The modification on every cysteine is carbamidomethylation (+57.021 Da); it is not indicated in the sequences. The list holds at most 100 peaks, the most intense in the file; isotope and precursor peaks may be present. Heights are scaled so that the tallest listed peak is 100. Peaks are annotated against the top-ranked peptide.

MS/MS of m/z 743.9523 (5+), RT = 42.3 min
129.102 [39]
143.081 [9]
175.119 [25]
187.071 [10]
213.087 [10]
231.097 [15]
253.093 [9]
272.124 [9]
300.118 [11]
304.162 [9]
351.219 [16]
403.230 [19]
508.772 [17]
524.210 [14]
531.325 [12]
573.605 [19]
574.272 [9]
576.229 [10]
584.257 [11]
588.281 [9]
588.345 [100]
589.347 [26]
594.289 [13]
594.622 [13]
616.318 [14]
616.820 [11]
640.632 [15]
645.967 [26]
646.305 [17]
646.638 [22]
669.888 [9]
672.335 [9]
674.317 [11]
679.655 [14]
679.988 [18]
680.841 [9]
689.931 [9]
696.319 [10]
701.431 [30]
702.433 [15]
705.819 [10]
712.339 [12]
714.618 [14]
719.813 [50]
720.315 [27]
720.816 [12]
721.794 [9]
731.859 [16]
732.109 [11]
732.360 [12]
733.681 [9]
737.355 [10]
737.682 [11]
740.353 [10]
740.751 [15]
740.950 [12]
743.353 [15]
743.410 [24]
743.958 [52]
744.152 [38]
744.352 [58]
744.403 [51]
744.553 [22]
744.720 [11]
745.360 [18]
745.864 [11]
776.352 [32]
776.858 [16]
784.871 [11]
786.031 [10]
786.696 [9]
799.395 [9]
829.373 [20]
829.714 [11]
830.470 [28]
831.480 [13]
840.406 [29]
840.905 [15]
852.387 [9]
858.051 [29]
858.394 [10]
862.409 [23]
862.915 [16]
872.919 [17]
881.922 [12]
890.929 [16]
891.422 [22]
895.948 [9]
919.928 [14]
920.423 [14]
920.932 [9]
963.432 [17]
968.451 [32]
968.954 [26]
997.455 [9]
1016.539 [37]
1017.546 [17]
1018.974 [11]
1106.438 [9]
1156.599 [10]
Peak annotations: 175.119: y1, 304.162: y2, 403.230: y3, 531.325: y4, 588.345: y5, 701.431: y6, 351.219: y6^2+, 830.470: y7, 1016.539: y9, 508.772: y9^2+, 616.318: y11^2+, 680.841: y12^2+, 862.409: y15^2+, 919.928: y16^2+, 968.451: y17^2+, 645.967: y17^3+, 1018.974: y18^2+, 679.655: y18^3+, 143.081: b2, 272.124: b3, 524.210: b5, 719.813: b13^2+, 776.352: b14^2+, 840.406: b15^2+, 890.929: b16^2+, 594.289: b16^3+, 786.031: b21^3+, 858.051: b23^3+, 672.335: y12-NH3^2+, 881.922: b16-H2O^2+, 740.353: parent-H2O^5+, 743.958: parent^5+, 187.071: internal GE, 213.087: internal PD, 253.093: internal HN(deam), 300.118: internal PDS, 576.229: internal PDSFE, 589.347: y5 M+1, 594.622: b16^3+ M+1, 616.820: y11^2+ M+1, 646.305: y17^3+ M+1, 646.638: y17^3+ M+2, 679.988: y18^3+ M+1, 702.433: y6 M+1, 720.315: b13^2+ M+1, 720.816: b13^2+ M+2, 744.152: parent^5+ M+1, 744.352: parent^5+ M+2, 744.553: parent^5+ M+3, 776.858: b14^2+ M+1, 831.480: y7 M+1, 840.905: b15^2+ M+1, 862.915: y15^2+ M+1, 920.423: y16^2+ M+1, 920.932: y16^2+ M+2, 968.954: y17^2+ M+1, 1017.546: y9 M+1
Candidate: AAEHN(deam)GNSERIEEIKTPDSFEESQGEEIGKVER
Match confidence: fairly high
Modified residues: deamidation on N5; Elemental formula: C154H243N45O62; Precursor error: +0.2 ppm; Source protein: F-actin-uncapping protein LRRC16A (CARMIL1, Q5VZK9); Taxon: Homo sapiens; Observed mass: 3714.725 Da; Stretches of unproven order: H4-N5, G6-E13, S19-E21, G25-E26

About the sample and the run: organism=Homo sapiens. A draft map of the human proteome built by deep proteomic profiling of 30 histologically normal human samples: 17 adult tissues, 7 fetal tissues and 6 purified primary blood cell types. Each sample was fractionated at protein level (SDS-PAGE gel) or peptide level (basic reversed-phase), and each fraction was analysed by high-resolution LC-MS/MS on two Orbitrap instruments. Experimental condition: clinical group: histologically normal; time: fetal; material: ovary; extract: basic reversed-phase peptide fractionation; method: basic reversed-phase fractionation, LTQ Orbitrap Elite; fraction: 24. Proteolytic enzyme: trypsin. These are HCD spectra.